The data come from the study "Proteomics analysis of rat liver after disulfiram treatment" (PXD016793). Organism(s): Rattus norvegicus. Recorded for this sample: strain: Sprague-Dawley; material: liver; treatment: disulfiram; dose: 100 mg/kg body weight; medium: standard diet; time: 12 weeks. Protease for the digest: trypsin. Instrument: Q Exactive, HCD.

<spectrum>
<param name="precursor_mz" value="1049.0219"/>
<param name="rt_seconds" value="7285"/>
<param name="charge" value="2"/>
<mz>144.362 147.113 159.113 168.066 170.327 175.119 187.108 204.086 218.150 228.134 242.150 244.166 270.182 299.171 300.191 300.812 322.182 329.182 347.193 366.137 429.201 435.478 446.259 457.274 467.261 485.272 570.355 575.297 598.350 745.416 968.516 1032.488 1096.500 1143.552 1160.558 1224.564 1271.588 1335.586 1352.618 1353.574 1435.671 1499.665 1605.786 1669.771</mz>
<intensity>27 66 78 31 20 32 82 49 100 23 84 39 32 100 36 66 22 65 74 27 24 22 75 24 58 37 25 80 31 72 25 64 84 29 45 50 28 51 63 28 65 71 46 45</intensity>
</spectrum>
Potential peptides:
- SVIQGLFQQGM[Oxidation]M[Oxidation]GIEVEAK, 0.99
Formula: C90H149N23O30S2
Monoisotopic mass: 2096.0282 Da
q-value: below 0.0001
Neutral mass: 2096.029 Da
Order not shown by the fragments: S1-V2, G10-M12, G13-I14
Labelled peaks: 147.113 is y1, 159.113 is a2, 187.108 is b2, 218.150 is y2, 242.150 is int IQ, 299.171 is int IQG, 300.191 is b3, 329.182 is y3-H2O, 347.193 is y3, 446.259 is y4, 457.274 is a5, 467.261 is b5-H2O, 485.272 is b5, 575.297 is y5, 598.350 is b6, 745.416 is b7, 1096.500 is y10, 1160.558 is y11-CH4SO, 1224.564 is y11, 1335.586 is b12-NH3, 1352.618 is b12, 1499.665 is y13, 1605.786 is y15-CH4SO, 1669.771 is y15